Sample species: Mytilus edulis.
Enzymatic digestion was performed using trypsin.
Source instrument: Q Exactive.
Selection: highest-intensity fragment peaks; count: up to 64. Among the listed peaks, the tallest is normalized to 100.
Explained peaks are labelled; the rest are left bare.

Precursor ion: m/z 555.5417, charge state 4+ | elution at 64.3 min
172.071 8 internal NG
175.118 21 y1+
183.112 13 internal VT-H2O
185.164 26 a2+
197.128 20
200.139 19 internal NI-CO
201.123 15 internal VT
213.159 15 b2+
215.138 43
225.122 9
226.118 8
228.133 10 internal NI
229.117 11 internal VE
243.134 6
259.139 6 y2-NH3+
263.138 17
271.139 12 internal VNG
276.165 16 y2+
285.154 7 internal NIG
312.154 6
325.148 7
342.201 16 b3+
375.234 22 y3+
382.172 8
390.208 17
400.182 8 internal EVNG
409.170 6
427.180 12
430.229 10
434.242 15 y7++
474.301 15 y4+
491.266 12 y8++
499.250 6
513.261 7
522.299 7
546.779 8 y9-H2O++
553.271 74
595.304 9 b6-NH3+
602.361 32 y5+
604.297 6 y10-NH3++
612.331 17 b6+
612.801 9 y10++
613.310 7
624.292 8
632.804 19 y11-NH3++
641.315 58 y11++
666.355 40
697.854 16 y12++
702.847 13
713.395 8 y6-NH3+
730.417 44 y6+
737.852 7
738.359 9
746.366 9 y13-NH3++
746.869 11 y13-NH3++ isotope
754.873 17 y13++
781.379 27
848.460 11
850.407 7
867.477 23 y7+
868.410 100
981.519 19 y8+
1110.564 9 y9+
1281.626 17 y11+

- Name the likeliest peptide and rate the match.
  IVEVNGVNIGNENHQQVVTR (very strong, 99%)

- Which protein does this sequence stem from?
  SLC9A3R1 (MEDL_3036, A0A8S3PUB7), residues 59 to 78; the same sequence is also encoded elsewhere (other genes: 1).